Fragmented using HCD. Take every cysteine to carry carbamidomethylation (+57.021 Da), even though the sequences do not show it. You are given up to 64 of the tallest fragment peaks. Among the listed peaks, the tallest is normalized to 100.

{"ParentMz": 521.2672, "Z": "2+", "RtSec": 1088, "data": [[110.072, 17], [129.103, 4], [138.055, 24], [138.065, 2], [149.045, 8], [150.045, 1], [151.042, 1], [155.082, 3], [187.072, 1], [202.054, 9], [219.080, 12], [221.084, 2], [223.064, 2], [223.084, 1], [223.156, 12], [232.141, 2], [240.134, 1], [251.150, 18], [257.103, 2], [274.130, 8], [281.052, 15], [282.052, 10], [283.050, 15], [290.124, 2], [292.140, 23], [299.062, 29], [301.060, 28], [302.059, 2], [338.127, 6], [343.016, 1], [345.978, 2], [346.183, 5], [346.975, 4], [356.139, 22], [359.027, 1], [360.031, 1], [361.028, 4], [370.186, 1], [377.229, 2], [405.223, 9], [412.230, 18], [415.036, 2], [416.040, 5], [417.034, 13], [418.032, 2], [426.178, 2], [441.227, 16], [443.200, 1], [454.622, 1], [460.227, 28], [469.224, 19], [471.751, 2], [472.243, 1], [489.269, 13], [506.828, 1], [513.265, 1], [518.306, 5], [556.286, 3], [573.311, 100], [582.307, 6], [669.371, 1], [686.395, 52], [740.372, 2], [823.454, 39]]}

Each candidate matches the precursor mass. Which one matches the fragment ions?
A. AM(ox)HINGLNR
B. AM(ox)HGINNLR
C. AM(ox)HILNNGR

Best fit: C
Matched b and y ions by option: 8 for A, 5 for B and 11 for C.

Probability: 99%
Annotation: y5+ (573.31); y6+ (686.40); y7+ (823.45); y4+ (460.23); b3-CH4SO+ (292.14); b3+ (356.14); b4+ (469.22); y7++ (412.23); internal HI (251.15); imm(H) (110.07); a4+ (441.23); prec-CH4SO++ (489.27); b2+ (219.08); internal HI-CO (223.16); b4-CH4SO+ (405.22); b3-H2O+ (338.13); b5+ (582.31); y3+ (346.18); b5-CH4SO+ (518.31); b2-CH4SO+ (155.08); y5-NH3+ (556.29); y2+ (232.14); y6-NH3+ (669.37); y4-NH3+ (443.20)